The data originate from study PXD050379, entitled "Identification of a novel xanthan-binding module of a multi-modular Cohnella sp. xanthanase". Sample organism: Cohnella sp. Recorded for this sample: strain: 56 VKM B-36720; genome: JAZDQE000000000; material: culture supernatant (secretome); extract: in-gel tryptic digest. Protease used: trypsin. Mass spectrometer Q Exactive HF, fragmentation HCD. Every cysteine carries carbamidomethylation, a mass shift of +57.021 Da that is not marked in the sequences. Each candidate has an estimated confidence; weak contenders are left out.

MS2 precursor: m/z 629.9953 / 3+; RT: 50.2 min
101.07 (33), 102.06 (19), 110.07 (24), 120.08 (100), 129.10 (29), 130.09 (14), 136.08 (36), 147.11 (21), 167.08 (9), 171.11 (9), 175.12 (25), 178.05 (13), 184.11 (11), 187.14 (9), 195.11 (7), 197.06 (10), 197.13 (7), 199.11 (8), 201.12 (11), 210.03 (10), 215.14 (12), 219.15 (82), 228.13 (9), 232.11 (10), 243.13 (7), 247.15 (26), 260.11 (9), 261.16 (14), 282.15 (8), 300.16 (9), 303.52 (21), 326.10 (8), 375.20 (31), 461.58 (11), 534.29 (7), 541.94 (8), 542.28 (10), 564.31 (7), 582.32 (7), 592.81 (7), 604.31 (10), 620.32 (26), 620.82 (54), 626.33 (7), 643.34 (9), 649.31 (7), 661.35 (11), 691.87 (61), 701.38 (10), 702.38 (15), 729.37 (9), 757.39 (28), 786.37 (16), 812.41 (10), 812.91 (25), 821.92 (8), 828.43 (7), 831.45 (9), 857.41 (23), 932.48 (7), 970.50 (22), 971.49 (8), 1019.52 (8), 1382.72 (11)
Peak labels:
147.11: y1+ +K
261.16: y3+ +GG
534.29: y6+ +SSV
649.31: y7+ +D
786.37: y8+ +H
857.41: y9+ +A
970.50: y10+ +L
592.81: y12++ +TI
643.34: y13++ +T
1382.72: y14+ +P
691.87: y14++
757.39: y15++ +M
247.15: b2+ +FV
375.20: b3+ +Q
129.10: y1-H2O+
130.09: y1-NH3+
812.41: y16-H2O++
812.91: y16-NH3++
219.15: a2+
171.11: internal PT-CO
187.14: internal TI-CO
197.13: internal TI-H2O
199.11: internal PT
215.14: internal TI
228.13: internal VQ
232.11: internal QM-CO
260.11: internal QM
282.15: internal PTT-H2O
300.16: internal PTT
101.07: imm Q
110.07: imm H
120.08: imm F
Peptide: FVQMPTTILAHDSSVGGK, high, 99%
PTMs: none | Molecular formula: C83H134N22O26S | Calculated mass: 1886.9560 Da | Precursor mass error: +4.3 ppm | Intensity explained: 62% | Bonds covered: 12 of 17 | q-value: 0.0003 | Protein: 3-dehydroquinate synthase (aroB, A0ABT6TFG4) | Measured neutral mass: 1886.964 Da | Order not fixed by the main ion series: F1-V2, T7-I8, S13-V15